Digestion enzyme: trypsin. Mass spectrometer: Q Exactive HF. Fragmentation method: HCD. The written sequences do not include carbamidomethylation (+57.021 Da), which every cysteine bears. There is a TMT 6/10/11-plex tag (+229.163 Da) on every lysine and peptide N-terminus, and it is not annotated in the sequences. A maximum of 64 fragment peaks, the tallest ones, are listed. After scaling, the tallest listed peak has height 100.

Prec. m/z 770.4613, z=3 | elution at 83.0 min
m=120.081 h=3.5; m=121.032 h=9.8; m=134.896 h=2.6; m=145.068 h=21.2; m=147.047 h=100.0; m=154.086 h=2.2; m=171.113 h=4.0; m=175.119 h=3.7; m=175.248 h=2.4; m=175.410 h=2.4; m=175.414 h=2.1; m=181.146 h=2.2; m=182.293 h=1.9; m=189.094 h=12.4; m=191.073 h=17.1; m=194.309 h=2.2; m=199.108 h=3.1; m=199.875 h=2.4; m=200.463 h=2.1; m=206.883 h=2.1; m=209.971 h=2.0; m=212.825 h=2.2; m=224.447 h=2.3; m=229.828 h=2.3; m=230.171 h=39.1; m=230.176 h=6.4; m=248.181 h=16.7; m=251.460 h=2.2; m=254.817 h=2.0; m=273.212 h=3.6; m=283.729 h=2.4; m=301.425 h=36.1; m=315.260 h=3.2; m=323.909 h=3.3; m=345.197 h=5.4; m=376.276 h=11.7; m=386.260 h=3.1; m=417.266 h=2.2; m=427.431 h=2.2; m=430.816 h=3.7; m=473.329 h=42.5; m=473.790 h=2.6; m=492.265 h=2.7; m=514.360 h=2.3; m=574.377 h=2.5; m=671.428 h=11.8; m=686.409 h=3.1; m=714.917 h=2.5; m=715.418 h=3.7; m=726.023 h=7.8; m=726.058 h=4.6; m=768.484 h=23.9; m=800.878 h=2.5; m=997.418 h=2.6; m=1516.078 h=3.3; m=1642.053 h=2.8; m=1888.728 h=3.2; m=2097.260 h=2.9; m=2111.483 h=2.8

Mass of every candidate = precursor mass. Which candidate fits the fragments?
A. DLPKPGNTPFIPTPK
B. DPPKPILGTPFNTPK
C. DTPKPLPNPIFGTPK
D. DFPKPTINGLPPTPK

D fits best. A count of matched b and y ions gives 5 for A, 4 for B, 4 for C and 10 for D.

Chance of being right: 90%
Marked peaks:
376.276 → y1
473.329 → y2
574.377 → y3
671.428 → y4
768.484 → y5
345.197 → b1
492.265 → b2
473.790 → b4++
686.409 → b8++
714.917 → b9++
120.081 → immonium F
230.171 → whole tag
715.418 → b9++ isotope